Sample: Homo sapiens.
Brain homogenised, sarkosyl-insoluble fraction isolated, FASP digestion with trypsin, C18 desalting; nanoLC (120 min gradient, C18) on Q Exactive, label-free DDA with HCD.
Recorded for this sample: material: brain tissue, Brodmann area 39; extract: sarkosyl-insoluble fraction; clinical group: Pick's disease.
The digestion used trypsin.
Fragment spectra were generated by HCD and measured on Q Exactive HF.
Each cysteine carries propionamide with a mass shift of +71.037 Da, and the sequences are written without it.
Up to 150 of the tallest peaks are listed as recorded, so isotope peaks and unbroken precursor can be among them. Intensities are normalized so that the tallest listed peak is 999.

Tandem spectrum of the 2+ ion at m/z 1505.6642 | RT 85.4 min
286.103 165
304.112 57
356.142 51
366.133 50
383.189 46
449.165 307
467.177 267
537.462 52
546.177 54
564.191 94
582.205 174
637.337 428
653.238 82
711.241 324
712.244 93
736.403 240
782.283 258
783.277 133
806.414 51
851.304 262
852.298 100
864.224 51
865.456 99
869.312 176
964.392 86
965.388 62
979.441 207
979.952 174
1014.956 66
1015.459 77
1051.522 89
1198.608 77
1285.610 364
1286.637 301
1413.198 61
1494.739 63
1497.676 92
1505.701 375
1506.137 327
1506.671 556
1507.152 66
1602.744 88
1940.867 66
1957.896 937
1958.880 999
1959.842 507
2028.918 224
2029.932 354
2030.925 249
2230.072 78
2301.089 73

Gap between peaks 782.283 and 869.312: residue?
The peaks are 87.029 apart, matching serine (S) with residue mass 87.032.

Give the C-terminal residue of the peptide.
It is arginine (R).

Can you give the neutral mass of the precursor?
Multiplying (m/z − 1.00728) by 2 gives a neutral mass of 3009.314 Da.

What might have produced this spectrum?
(+42.01)-SSSYDEASLAPEETTDSFWEVGNYKR
Match confidence: 99%

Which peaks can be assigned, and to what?
286.103 b3-H2O, 304.112 b3, 356.142 internal-PEE, 449.165 b4-H2O, 467.177 b4, 564.191 b5-H2O, 582.205 b5, 637.337 y5, 711.241 b6, 712.244 b6 13C, 736.403 y6, 782.283 b7, 851.304 b8-H2O, 865.456 y7, 869.312 b8, 964.392 b9-H2O, 965.388 b9-H2O 13C, 979.441 y16^2, 1014.956 y17^2, 1015.459 y17^2 13C, 1051.522 y8, 1198.608 y9, 1285.610 y10, 1602.744 y13, 1940.867 y16-NH3, 1957.896 y16, 2028.918 y17, 2029.932 y17 13C, 2030.925 y17 13C2